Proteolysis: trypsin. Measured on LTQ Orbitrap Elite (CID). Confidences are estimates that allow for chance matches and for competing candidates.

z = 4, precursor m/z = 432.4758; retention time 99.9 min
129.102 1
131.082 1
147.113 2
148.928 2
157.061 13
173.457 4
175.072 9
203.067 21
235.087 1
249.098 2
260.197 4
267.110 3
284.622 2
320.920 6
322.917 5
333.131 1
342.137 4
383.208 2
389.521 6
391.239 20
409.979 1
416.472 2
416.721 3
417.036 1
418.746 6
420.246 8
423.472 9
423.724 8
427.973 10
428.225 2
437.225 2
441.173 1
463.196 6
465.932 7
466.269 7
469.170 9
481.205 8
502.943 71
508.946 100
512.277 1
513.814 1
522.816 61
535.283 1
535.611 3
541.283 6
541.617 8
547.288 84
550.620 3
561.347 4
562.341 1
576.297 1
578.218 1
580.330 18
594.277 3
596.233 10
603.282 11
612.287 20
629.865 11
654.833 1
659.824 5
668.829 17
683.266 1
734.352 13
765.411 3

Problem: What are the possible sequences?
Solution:
* SDEHVDIRVDGLMLK (0.99)

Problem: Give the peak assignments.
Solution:
- 508.946: y13³⁺
- 547.288: y14³⁺
- 522.816: y9²⁺
- 203.067: b2
- 612.287: b11²⁺
- 391.239: y3
- 580.330: y10²⁺
- 668.829: b12²⁺
- 734.352: b13²⁺
- 603.282: b11-H2O²⁺
- 629.865: y11²⁺
- 427.973: precursor-H2O⁴⁺
- 469.170: b4
- 175.072: a2
- 420.246: y11³⁺
- 481.205: DEHV internal
- 465.932: y12³⁺
- 466.269: y12³⁺ iso1
- 389.521: b10³⁺
- 659.824: b12-H2O²⁺
- 260.197: y2
- 342.137: b6²⁺
- 561.347: y5
- 267.110: EH internal
- 249.098: EH-H2O internal
- 147.113: y1
- 284.622: b5²⁺
- 428.225: RVDG internal
- 333.131: b6-H2O²⁺
- 129.102: y1-H2O
- 235.087: b4²⁺
- 513.814: y9-H2O²⁺
- 683.266: b6
- 441.173: a4
- 576.297: precursor³⁺

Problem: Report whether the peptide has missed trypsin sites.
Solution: 1 altogether: after R8.

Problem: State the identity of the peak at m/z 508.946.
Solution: At m/z 508.946 the ion is y13³⁺, which denotes the last 13 residues (EHVDIRVDGLMLK), charge 3+.

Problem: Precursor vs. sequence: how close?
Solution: From the calculated m/z, 432.4753, an error of +1.2 ppm follows.

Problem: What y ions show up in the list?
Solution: y1, y2, y3, y5, y9, y10, y11, y12, y13 and y14.